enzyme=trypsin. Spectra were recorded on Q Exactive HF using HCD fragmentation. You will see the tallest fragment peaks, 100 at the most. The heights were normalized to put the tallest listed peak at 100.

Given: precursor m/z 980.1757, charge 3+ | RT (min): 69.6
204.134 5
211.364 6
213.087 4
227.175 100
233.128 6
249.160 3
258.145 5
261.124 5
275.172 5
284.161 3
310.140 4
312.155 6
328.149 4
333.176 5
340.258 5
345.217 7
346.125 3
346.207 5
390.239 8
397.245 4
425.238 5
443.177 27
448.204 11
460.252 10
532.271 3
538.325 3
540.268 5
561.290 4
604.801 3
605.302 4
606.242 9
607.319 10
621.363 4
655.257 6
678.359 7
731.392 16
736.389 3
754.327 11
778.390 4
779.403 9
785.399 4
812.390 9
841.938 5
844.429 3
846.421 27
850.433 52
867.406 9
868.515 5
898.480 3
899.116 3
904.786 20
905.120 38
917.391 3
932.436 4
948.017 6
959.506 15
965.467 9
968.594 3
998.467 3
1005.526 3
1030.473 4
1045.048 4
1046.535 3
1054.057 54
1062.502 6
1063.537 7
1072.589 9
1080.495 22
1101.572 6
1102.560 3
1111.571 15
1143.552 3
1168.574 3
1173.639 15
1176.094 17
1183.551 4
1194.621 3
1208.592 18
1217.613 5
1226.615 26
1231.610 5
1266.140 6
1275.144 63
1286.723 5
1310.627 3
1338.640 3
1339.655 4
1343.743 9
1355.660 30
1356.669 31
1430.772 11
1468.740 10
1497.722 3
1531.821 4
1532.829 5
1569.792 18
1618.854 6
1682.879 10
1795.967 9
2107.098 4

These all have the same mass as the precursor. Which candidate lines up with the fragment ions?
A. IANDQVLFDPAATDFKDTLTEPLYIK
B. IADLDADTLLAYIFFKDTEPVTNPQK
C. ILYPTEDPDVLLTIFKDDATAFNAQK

ILYPTEDPDVLLTIFKDDATAFNAQK, candidate C.

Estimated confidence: 99%
Annotation: DP internal at 213.087, b2 at 227.175, YP-CO internal at 233.128, y2-NH3 at 258.145, YP internal at 261.124, y2 at 275.172, PTE-H2O internal at 310.140, PDV internal at 312.155, PTE internal at 328.149, TED internal at 346.125, y3 at 346.207, b3 at 390.239, PDVL internal at 425.238, PTED internal at 443.177, y4 at 460.252, PDVLL internal at 538.325, y11++ at 604.801, y11++ isotope at 605.302, y5 at 607.319, PTEDPD internal at 655.257, y6 at 678.359, y7 at 779.403, y14++ at 785.399, y15++ at 841.938, y8 at 850.433, y16++ at 898.480, y24+++ at 904.786, y24+++ isotope at 905.120, y17++ at 948.017, y9 at 965.467, y18++ at 1005.526, b18++ at 1045.048, y19++ at 1054.057, y10 at 1080.495, y20-H2O++ at 1102.560, y20++ at 1111.571, b10 at 1143.552, y21++ at 1176.094, y11 at 1208.592, y22-H2O++ at 1217.613, y22++ at 1226.615, b22-NH3++ at 1231.610, y23-H2O++ at 1266.140, y23++ at 1275.144, y12-NH3 at 1338.640, y12-NH3 isotope at 1339.655, y12 at 1355.660, y24++ at 1356.669, y13 at 1468.740, y14 at 1569.792, y15 at 1682.879, y16 at 1795.967, y19 at 2107.098